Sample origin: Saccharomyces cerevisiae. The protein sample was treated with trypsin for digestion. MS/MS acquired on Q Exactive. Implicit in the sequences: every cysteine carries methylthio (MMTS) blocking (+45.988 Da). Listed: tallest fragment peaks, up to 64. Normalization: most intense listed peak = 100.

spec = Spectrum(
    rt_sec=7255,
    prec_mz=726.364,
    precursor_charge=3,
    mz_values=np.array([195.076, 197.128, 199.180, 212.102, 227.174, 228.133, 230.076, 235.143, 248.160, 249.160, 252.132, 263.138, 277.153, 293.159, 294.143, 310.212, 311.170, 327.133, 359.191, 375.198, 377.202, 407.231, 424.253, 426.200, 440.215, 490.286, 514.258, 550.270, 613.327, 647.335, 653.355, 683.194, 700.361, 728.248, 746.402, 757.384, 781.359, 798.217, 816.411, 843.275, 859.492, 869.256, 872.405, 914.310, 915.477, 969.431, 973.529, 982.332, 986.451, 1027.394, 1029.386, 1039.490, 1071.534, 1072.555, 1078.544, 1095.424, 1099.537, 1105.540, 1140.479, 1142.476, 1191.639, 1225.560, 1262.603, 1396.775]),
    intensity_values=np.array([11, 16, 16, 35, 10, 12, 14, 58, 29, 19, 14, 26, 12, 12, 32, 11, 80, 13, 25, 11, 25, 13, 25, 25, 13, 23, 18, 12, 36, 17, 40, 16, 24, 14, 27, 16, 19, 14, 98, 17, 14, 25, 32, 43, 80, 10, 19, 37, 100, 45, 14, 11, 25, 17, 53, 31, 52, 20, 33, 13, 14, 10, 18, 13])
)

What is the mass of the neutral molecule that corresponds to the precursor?
2176.070 Da, i.e. (m/z − 1.00728) × 3.

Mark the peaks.
y2 +TK: 248.160
y3 +E: 377.202
y4 +I: 490.286
y5 +Y: 653.355
y6 +Y: 816.411
y7 +V: 915.477
y8 +Y: 1078.544
y9 +L: 1191.639
b4: 514.258
b5 +V: 613.327
b6 +S: 700.361
b7 +G: 757.384
b8 +N[+0.9840]: 872.405
b9 +N: 986.451
b10 +L: 1099.537
b10++: 550.270
b11 +Y: 1262.603
y3-H2O: 359.191
b9-NH3: 969.431
a10: 1071.534
int NL: 228.133
int N[+0.9840]N: 230.076
int YV-CO: 235.143
int LY-CO: 249.160
int YV: 263.138
int LY: 277.153
int YY: 327.133
int YVY: 426.200
int YYI: 440.215

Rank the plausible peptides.
1. LRDEVSGN[+0.9840]NLYVYYIETK (90%)
2. LRDEVSGNN[+0.9840]LYVYYIETK (5%)
The doubt is over which residue is modified.

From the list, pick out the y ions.
y2, y3, y4, y5, y6, y7, y8 and y9.

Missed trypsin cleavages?
Missed cleavages: 1; C-terminal to R2.